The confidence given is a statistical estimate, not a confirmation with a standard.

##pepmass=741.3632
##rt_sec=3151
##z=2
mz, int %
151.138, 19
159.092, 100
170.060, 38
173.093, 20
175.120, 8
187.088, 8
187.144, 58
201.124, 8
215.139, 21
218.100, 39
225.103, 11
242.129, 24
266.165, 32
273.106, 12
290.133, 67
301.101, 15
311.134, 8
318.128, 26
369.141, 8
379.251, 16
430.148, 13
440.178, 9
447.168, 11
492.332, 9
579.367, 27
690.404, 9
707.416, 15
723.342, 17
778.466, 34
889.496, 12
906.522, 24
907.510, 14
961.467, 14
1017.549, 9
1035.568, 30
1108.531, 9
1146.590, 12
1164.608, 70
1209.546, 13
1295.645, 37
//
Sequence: WMEEQAQSLIDK[Label:2H(4)] [high, 99%]
Modifications: a SILAC label on K12
Formula: C64H96[2H]4N16O22S
Theoretical neutral mass: 1480.7170 Da
Matched intensity: 61%
Bond coverage: 11 of 11
Protein match: U1 small nuclear ribonucleoprotein C (SNRPC, P09234)
Position in protein: 41-52
Fragment matches:
- 151.138: y1
- 266.165: y2
- 379.251: y3
- 492.332: y4
- 579.367: y5
- 707.416: y6
- 778.466: y7
- 906.522: y8
- 1035.568: y9
- 1164.608: y10
- 1295.645: y11
- 318.128: b2
- 447.168: b3
- 690.404: y6-NH3
- 889.496: y8-NH3
- 1017.549: y9-H2O
- 1146.590: y10-H2O
- 290.133: a2
- 201.124: internal SL
- 159.092: immonium W

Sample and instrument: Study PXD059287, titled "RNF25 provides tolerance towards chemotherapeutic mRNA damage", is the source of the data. The specimen is from Homo sapiens. Sample details: strain: HAP1; material: cells; dose: 5 µM; time: 4 hours; extract: diGly (ubiquitin remnant) peptide enrichment. Proteins were proteolysed with trypsin. Mass spectrometer: Q Exactive Plus. Fragmentation method: HCD.